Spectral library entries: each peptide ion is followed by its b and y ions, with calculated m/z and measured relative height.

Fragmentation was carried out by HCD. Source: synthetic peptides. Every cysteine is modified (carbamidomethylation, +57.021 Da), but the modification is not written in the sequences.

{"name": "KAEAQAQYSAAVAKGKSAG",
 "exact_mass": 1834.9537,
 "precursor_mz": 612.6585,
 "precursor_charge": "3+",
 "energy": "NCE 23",
 "mz_values": [618.357, 854.437, 560.275, 717.425, 147.076, 419.225, 547.320, 727.373, 788.462, 801.934, 818.918, 609.809, 654.849, 359.216, 524.757, 394.735, 555.301, 1119.543, 430.253, 473.769, 489.238, 859.500, 200.139, 599.315, 754.397, 445.722, 890.437, 309.682, 364.190, 528.278, 718.878, 845.450, 946.532, 234.108, 645.328, 1048.506, 329.182, 400.219, 977.469, 1109.595, 300.161, 1218.611, 1289.648, 274.164],
 "intensity_values": [999, 828, 771, 600, 485, 485, 457, 457, 457, 400, 400, 342, 342, 314, 314, 286, 286, 286, 257, 257, 257, 257, 228, 228, 228, 200, 200, 171, 171, 171, 171, 171, 171, 143, 143, 143, 114, 114, 114, 114, 86, 86, 86, 57],
 "annotation": ["y7", "y18 2+", "b11 2+", "y8", "y2", "y5", "y6", "b7", "y9", "b16 2+", "y17 2+", "b12 2+", "y14 2+", "y8 2+", "b10 2+", "y9 2+", "y12 2+", "b11", "y10 2+", "y11 2+", "b9 2+", "y10", "b2", "b6", "y16 2+", "b8 2+", "b8", "y7 2+", "b7 2+", "b5", "y15 2+", "b17 2+", "y11", "y3", "b13 2+", "b10", "b3", "b4", "b9", "y12", "b6 2+", "b12", "b13", "y6 2+"]}

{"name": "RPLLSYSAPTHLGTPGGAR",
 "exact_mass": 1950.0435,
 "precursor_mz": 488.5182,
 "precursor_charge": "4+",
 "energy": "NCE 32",
 "mz_values": [615.321, 532.286, 567.361, 728.405, 433.236, 457.252, 367.245, 480.329, 611.320, 175.119, 229.130, 730.425, 567.804, 483.759, 360.199, 865.464, 612.330, 692.852, 817.457, 558.299, 966.512, 736.368, 1063.564, 697.383],
 "intensity_values": [999, 776, 710, 592, 579, 500, 460, 447, 381, 276, 276, 276, 263, 250, 210, 197, 171, 145, 145, 131, 131, 105, 92, 66],
 "annotation": ["y7", "y11 2+", "b5", "y8", "y9 2+", "y5", "b3", "b4", "y13 2+", "y1", "y5 2+", "b6", "y12 2+", "y10 2+", "y4", "y9", "b11 2+", "y14 2+", "b7", "y6", "y10", "y15 2+", "y11", "b13 2+"]}

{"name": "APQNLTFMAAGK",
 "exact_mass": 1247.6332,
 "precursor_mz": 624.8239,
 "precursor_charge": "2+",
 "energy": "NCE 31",
 "mz_values": [589.305, 725.365, 204.134, 952.492, 275.171, 346.208, 169.097, 624.317, 477.249, 1080.551, 625.330, 838.449, 411.199, 147.113, 524.283, 297.156, 540.779, 903.439, 772.399, 974.476, 1045.514, 1177.603],
 "intensity_values": [999, 450, 430, 380, 370, 350, 280, 260, 230, 190, 170, 170, 150, 120, 90, 80, 40, 30, 20, 20, 10, 10],
 "annotation": ["y11 2+", "y7", "y2", "y9", "y3", "y4", "b2", "y6", "y5", "y10", "b6", "y8", "b4", "y1", "b5", "b3", "y10 2+", "b8", "b7", "b9", "b10", "y11"]}

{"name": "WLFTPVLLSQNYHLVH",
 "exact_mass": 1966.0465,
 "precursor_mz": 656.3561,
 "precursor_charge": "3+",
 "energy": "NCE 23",
 "mz_values": [834.449, 710.391, 300.171, 760.915, 890.991, 156.077, 255.145, 447.239, 548.287, 997.485, 910.453, 499.246, 555.788, 612.330, 645.340, 782.394, 1110.569, 505.288, 857.492, 1223.653, 661.864],
 "intensity_values": [999, 679, 400, 320, 120, 100, 90, 80, 60, 60, 40, 30, 30, 30, 30, 30, 30, 20, 20, 20, 10],
 "annotation": ["y14 2+", "y12 2+", "b2", "y13 2+", "y15 2+", "y1", "y2", "b3", "b4", "y8", "y7", "y8 2+", "y9 2+", "y10 2+", "b5", "y6", "y9", "y4", "b7", "y10", "y11 2+"]}

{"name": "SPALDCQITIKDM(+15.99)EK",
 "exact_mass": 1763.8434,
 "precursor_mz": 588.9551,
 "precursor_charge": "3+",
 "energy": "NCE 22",
 "mz_values": [790.887, 698.826, 755.368, 185.092, 256.129, 369.213, 641.312],
 "intensity_values": [999, 888, 555, 222, 222, 111, 111],
 "annotation": ["y13 2+", "y11 2+", "y12 2+", "b2", "b3", "b4", "y10 2+"]}

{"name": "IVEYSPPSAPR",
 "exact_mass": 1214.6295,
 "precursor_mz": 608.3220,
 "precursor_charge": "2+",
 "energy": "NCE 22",
 "mz_values": [624.346, 1003.484, 711.378, 213.160, 874.442, 342.202, 592.298, 312.677, 502.246, 505.266, 527.294, 551.780, 272.172, 343.209, 356.193, 1102.553, 430.241, 437.725, 689.350, 944.472],
 "intensity_values": [999, 629, 500, 480, 390, 330, 230, 180, 120, 110, 90, 70, 50, 50, 40, 30, 20, 10, 10, 10],
 "annotation": ["y6", "y9", "y7", "b2", "y8", "b3", "b5", "y6 2+", "y9 2+", "b4", "y5", "y10 2+", "y2", "y3", "y7 2+", "y10", "y4", "y8 2+", "b6", "b9"]}

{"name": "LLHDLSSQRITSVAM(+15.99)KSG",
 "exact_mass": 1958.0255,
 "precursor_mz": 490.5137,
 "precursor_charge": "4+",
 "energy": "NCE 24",
 "mz_values": [509.239, 676.370, 438.202, 255.123, 632.854, 640.835, 291.166, 582.330, 304.657, 479.261, 525.788, 608.307, 422.238, 597.319, 615.988, 725.904, 578.293, 592.345, 684.351, 695.339, 340.192, 364.234, 451.249, 484.272, 679.377, 348.173, 533.290, 227.175, 240.134, 296.676, 350.861, 388.556, 427.559, 761.423, 163.071],
 "intensity_values": [999, 749, 290, 270, 190, 140, 120, 120, 100, 100, 90, 90, 70, 70, 70, 70, 60, 60, 50, 50, 40, 40, 40, 40, 40, 30, 30, 20, 20, 20, 20, 20, 20, 20, 10],
 "annotation": ["y5", "b12 2+", "y4", "y5 2+", "b11 2+", "y12 2+", "y3", "b10 2+", "y6 2+", "b4", "b9 2+", "y6", "b11 3+", "y11 2+", "y17 3+", "b13 2+", "y16 3+", "b5", "y13 2+", "y7", "b6 2+", "b3", "b12 3+", "b13 3+", "b6", "y7 2+", "y10 2+", "b2", "b4 2+", "b5 2+", "b9 3+", "b10 3+", "y12 3+", "b14 2+", "y2"]}